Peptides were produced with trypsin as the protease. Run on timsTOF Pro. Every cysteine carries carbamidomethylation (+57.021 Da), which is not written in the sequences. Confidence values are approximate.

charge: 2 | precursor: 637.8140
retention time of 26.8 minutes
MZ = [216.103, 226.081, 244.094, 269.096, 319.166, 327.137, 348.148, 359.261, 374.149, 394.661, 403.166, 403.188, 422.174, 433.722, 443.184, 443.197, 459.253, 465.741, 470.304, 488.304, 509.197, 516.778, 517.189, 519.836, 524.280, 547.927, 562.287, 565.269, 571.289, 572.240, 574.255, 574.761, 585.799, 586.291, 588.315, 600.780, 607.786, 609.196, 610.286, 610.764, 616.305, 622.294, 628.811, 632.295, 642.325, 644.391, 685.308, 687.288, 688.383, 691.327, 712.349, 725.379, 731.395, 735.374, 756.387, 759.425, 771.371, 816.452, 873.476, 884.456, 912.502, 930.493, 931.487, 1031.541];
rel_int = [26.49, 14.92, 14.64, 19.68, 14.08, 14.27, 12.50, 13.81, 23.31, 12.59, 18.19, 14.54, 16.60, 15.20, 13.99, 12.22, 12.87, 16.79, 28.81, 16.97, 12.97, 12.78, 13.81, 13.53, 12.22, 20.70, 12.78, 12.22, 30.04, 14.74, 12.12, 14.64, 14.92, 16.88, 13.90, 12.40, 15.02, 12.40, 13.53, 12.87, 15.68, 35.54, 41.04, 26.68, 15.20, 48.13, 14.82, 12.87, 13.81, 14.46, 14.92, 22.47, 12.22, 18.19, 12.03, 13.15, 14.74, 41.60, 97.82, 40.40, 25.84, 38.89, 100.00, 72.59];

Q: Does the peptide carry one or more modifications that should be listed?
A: No, nothing to report.

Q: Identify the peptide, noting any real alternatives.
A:
1. NETGGGDGVEVLK 99%

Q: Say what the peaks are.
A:
226.081  b2-H2O
244.094  b2
359.261  y3
465.741  y10++
470.304  y4-H2O
488.304  y4
628.811  precursor-H2O++
644.391  y6
759.425  y7
816.452  y8
873.476  y9
930.493  y10
1031.541  y11